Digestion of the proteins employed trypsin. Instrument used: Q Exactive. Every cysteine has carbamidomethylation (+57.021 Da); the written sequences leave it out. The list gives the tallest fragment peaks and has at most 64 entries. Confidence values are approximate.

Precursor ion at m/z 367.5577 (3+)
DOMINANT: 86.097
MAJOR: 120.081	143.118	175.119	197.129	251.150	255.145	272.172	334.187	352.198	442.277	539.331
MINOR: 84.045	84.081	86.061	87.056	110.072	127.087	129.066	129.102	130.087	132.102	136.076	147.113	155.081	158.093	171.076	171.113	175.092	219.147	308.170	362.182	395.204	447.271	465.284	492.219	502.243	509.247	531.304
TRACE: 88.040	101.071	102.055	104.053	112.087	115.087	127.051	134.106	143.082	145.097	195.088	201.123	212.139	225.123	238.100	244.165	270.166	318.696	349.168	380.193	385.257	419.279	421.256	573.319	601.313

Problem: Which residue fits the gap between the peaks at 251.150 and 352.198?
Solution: The spacing comes out at 101.048. That corresponds to threonine (T), residue mass 101.048.

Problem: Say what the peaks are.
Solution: 175.12 y(1) +R; 272.17 y(2) +P; 385.26 y(3) +L; 442.28 y(4) +G; 539.33 y(5) +P; 270.17 y(5)²⁺; 318.70 y(6)²⁺ +P; 251.15 b(2) +LH; 352.20 b(3) +T; 465.28 b(4) +L; 158.09 y(1)-NH3; 255.15 y(2)-NH3; 334.19 b(3)-H2O; 447.27 b(4)-H2O; 127.09 int(PG-CO); 143.12 int(GL-CO); 155.08 int(PG); 171.11 int(GL); 86.10 imm. L/I; 110.07 imm. H; 112.09 imm. R-NH3

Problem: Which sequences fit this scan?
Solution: LHTLPPGLPR
Posterior probability: 99%
Not ruled out: nothing close